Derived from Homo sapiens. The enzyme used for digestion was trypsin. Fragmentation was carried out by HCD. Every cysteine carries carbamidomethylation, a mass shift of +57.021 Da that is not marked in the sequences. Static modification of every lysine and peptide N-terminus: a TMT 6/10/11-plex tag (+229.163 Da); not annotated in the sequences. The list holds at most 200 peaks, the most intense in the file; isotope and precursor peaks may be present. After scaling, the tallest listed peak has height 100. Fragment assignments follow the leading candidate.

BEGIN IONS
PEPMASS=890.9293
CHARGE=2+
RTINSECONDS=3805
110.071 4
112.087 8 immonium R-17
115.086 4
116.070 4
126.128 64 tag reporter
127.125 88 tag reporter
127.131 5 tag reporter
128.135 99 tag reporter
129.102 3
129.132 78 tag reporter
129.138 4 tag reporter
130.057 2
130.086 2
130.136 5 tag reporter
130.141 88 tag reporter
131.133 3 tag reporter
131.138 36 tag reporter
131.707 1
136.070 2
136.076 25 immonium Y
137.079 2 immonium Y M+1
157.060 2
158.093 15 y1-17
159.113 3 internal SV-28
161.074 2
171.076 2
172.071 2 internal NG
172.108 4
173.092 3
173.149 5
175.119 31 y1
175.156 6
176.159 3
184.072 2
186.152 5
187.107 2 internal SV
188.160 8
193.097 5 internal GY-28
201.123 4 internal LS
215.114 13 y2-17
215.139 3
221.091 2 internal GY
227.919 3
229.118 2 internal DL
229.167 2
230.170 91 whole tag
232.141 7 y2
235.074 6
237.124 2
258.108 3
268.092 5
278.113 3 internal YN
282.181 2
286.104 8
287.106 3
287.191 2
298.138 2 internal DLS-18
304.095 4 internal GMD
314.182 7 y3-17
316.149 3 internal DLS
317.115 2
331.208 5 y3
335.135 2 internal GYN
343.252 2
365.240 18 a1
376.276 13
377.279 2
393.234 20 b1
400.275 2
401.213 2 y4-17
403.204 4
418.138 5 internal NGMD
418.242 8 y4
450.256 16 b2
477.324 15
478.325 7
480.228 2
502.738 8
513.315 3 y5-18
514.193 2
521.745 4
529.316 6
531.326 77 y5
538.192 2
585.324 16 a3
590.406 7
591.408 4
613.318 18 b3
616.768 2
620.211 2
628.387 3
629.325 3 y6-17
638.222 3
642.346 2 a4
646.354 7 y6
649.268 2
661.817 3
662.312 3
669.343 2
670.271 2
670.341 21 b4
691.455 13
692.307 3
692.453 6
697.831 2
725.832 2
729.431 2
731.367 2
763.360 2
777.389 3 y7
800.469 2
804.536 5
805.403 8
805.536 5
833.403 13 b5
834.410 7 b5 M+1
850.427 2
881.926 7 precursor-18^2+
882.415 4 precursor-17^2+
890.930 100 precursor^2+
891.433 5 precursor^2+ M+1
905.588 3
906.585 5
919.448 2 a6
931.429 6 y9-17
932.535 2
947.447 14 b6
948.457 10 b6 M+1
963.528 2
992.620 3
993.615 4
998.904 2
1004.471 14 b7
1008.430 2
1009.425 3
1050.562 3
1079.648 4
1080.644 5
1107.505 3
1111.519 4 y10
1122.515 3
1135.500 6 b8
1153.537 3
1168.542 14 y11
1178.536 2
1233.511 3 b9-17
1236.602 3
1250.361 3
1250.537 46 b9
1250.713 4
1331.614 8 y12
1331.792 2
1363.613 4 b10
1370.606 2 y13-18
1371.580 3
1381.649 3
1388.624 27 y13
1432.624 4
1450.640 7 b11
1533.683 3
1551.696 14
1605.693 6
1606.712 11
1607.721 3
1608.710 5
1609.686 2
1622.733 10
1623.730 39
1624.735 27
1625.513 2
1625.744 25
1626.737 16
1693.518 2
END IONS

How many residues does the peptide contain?
14 amino acid residues.

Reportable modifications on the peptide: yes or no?
Negative.

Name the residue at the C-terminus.
That is arginine (R).

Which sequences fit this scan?
YGYGYNGMDLSVGR, almost certain

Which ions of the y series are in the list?
y1, y2, y3, y4, y5, y6, y7, y10, y11, y12 and y13.

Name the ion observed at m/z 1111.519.
At m/z 1111.519: y10, corresponding to the last 10 residues (YNGMDLSVGR), charge 1+.

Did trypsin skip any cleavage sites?
No missed cleavages.